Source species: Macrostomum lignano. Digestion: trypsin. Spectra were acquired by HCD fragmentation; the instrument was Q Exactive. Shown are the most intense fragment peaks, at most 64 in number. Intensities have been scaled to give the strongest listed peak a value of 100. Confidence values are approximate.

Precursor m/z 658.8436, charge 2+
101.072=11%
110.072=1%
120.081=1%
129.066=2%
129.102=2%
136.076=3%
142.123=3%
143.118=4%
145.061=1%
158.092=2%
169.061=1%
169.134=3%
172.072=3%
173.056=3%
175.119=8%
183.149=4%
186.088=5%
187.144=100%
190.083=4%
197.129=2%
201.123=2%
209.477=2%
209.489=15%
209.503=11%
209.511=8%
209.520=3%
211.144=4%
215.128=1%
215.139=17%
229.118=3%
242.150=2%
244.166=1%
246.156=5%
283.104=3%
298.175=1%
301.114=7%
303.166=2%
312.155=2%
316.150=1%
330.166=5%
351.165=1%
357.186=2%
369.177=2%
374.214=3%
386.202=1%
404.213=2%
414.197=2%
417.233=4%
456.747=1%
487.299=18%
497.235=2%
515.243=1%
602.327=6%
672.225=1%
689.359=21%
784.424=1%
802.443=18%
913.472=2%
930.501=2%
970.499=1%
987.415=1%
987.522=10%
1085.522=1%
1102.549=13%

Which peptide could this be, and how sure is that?
* TLDGQLSDLQAR (secure, 99%)

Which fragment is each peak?
imm Q (101.072) | int DG-CO (145.061) | y1-NH3 (158.092) | int DG (173.056) | y1 (175.119) | int GQ (186.088) | a2 (187.144) | b2-H2O (197.129) | int LS (201.123) | b2 (215.139) | int LD (229.118) | int QL (242.150) | y2 (246.156) | int DGQ (301.114) | b3-H2O (312.155) | int LSD (316.150) | b3 (330.166) | y3-NH3 (357.186) | b4-H2O (369.177) | y3 (374.214) | int GQLS (386.202) | int LDGQ (414.197) | y8-H2O++ (456.747) | y4 (487.299) | b5-H2O (497.235) | b5 (515.243) | y5 (602.327) | y6 (689.359) | y7-H2O (784.424) | y7 (802.443) | y8-NH3 (913.472) | y8 (930.501) | y9-NH3 (970.499) | y9 (987.522) | y10-NH3 (1085.522) | y10 (1102.549)